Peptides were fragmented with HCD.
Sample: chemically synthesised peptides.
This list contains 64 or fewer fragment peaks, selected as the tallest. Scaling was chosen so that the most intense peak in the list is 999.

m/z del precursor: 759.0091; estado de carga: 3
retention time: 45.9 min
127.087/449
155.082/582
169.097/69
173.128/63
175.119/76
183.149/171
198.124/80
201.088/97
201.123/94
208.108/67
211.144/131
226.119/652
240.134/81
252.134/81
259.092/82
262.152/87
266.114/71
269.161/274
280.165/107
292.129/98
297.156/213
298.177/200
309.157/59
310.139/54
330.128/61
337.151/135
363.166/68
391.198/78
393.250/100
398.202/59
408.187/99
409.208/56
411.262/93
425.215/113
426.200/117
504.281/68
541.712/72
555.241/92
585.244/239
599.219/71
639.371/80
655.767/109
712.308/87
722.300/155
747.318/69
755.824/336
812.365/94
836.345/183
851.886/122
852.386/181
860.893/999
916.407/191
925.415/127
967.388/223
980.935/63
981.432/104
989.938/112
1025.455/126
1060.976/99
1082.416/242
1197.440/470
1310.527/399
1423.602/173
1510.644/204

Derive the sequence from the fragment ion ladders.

The precursor at m/z 759.0091, charge 3+, has a neutral mass of 2274.005 Da.

y series from the C-terminal end, starting value H2O + H+ (19.018):
y1 175.119: +156.101 = R
y2 262.152: +87.033 = S
y3 425.215: +163.063 = Y
y4 585.244: +160.029 = C(+57.02)
y5 722.300: +137.056 = H
y6 836.345: +114.045 = N
y7 967.388: +131.043 = M
y8 1082.416: +115.028 = D
y9 1197.440: +115.024 = D
y10 1310.527: +113.087 = L/I
y11 1423.602: +113.075 = L/I
y12 1510.644: +87.042 = S
MH+ - last y ion: 764.37 = a gap, left open

For the b series, read from the N-terminus and start from a proton (1.007):
b2 155.082: +154.075 = perhaps G + P (order unknown)
b3 226.119: +71.037 = A
b4 297.156: +71.037 = A
b5 426.200: +129.044 = E
b6 555.241: +129.041 = E

Joining the ladders at b 555.241 and y 1510.644: 210.14 = perhaps L/I + P (order unknown)

From these steps alone: <gap 154.075>AAEE<gap 210.14>SLLDDMNHC[Carbamidomethyl]YSR. L stands for leucine or isoleucine, which have the same mass.

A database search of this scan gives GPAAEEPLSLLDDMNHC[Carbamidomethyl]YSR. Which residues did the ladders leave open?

- GP: calculated 154.074, observed 154.075
- PL: calculated 210.137, observed 210.14
Its calculated mass is 2274.005 Da, and the precursor gives 2274.005.

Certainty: 99%
Annotated peaks:
| m/z | ion |
|---|---|
| 175.119 | y1 |
| 262.152 | y2 |
| 425.215 | y3 |
| 585.244 | y4 |
| 722.300 | y5 |
| 836.345 | y6 |
| 967.388 | y7 |
| 1082.416 | y8 |
| 541.712 | y8^2+ |
| 1197.440 | y9 |
| 599.219 | y9^2+ |
| 1310.527 | y10 |
| 655.767 | y10^2+ |
| 1423.602 | y11 |
| 712.308 | y11^2+ |
| 1510.644 | y12 |
| 755.824 | y12^2+ |
| 812.365 | y13^2+ |
| 860.893 | y14^2+ |
| 925.415 | y15^2+ |
| 989.938 | y16^2+ |
| 1025.455 | y17^2+ |
| 1060.976 | y18^2+ |
| 155.082 | b2 |
| 226.119 | b3 |
| 297.156 | b4 |
| 426.200 | b5 |
| 555.241 | b6 |
| 747.318 | y12-NH3^2+ |
| 851.886 | y14-H2O^2+ |
| 852.386 | y14-NH3^2+ |
| 916.407 | y15-H2O^2+ |
| 980.935 | y16-H2O^2+ |
| 208.108 | b3-H2O |
| 408.187 | b5-H2O |
| 127.087 | a2 |
| 198.124 | a3 |
| 269.161 | a4 |
| 398.202 | a5 |
| 169.097 | internal PA |
| 173.128 | internal LS-CO |
| 183.149 | internal PL-CO |
| 201.088 | internal AE |
| 201.123 | internal LS |
| 211.144 | internal PL |
| 240.134 | internal PAA |
| 259.092 | internal EE |
| 280.165 | internal PLS-H2O |
| 298.177 | internal PLS |
| 330.128 | internal AEE |
| 411.262 | internal PLSL |
| 639.371 | internal PLSLLD |
| 981.432 | y16-H2O^2+ 13C |